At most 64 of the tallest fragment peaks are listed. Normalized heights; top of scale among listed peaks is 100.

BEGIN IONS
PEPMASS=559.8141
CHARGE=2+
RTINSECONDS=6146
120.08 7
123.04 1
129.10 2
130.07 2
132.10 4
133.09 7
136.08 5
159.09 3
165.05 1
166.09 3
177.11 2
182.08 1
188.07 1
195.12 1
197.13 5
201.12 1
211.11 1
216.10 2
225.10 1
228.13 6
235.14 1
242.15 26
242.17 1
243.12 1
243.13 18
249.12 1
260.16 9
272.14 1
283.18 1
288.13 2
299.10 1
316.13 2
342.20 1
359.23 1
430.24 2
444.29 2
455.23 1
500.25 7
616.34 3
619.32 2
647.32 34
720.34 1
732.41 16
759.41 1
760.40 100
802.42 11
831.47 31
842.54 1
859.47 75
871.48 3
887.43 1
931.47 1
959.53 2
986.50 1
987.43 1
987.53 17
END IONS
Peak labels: 132.10 (y1) | 260.16 (y2) | 359.23 (y3) | 272.14 (b2) | 500.25 (b4) | 647.32 (b5) | 760.40 (b6) | 859.47 (b7) | 430.24 (b7++) | 987.53 (b8) | 242.15 (y2-H2O) | 243.13 (y2-NH3) | 342.20 (y3-NH3) | 619.32 (a5) | 732.41 (a6) | 831.47 (a7) | 959.53 (a8) | 228.13 (VQ internal) | 120.08 (imm F)
ID: RDVEFLVQL
Conf.: confident, 99%
Alternative assignments: n/a
PTMs: none | Calculated mass: 1117.6132 Da | Bond coverage: 6 of 8 | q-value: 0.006 | Measured neutral mass: 1117.614 Da

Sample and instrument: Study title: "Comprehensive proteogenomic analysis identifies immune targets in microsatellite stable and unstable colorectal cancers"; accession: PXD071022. Material from Homo sapiens was analysed. Experimental condition: material: primary tumor tissue (large intestine); clinical group: colorectal adenocarcinoma; extract: HLA class I peptides (W6/32 immunoprecipitation). Undigested sample; no protease applied. The instrument in this experiment was Orbitrap Ascend.